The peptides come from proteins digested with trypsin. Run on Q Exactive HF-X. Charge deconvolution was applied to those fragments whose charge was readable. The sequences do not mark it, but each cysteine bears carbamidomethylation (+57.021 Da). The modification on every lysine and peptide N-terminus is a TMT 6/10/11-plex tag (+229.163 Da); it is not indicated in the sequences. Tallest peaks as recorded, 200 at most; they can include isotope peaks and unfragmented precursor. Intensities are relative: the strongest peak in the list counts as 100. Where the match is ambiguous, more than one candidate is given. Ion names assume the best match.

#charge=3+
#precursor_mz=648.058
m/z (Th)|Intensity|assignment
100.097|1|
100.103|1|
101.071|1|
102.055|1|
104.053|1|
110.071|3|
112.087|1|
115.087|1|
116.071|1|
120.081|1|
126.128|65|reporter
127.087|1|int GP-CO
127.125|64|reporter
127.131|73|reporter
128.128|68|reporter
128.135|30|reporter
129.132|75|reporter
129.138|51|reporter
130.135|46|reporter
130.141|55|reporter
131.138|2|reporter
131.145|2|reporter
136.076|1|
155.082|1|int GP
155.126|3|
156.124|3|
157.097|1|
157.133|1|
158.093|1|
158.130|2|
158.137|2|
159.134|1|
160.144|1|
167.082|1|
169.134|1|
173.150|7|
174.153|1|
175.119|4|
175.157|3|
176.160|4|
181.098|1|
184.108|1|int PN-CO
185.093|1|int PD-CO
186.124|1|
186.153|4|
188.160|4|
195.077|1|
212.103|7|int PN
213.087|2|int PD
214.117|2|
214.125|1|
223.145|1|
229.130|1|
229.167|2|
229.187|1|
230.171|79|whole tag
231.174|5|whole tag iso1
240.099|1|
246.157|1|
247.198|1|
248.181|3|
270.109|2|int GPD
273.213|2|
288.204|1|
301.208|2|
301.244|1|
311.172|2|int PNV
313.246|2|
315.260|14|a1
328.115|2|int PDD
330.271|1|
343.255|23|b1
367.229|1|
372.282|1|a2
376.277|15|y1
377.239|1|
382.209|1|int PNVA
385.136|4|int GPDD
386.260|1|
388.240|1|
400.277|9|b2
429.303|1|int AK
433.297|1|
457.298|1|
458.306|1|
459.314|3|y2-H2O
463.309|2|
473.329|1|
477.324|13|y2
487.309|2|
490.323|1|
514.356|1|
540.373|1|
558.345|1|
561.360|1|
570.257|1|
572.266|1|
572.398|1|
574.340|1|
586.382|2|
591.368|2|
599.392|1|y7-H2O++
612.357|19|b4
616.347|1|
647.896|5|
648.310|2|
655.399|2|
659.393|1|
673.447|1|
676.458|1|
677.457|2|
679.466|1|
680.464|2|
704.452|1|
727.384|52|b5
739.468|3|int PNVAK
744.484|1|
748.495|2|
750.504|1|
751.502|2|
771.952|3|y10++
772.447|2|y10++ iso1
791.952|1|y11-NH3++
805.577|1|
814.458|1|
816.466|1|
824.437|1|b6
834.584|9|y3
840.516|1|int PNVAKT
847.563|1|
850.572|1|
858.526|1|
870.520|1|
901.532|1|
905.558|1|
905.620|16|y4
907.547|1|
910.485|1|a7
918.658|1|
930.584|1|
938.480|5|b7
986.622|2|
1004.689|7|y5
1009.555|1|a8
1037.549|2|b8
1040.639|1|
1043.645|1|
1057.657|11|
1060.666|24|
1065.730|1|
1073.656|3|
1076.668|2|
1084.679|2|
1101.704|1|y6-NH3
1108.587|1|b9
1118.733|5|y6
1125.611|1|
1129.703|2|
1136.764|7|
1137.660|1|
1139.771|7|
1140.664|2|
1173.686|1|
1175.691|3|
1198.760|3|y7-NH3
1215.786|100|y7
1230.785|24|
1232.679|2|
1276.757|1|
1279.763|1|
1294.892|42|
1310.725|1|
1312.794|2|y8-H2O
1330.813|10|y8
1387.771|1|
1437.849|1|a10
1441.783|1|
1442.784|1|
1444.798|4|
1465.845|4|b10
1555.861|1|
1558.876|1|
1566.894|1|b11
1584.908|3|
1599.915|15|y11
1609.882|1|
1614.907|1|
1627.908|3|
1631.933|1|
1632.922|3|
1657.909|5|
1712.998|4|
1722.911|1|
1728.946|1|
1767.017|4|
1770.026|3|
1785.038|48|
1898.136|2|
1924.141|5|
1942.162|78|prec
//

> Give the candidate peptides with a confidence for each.
LGPDDPNVAKTK
Certainty: 0.99
Runners-up: none close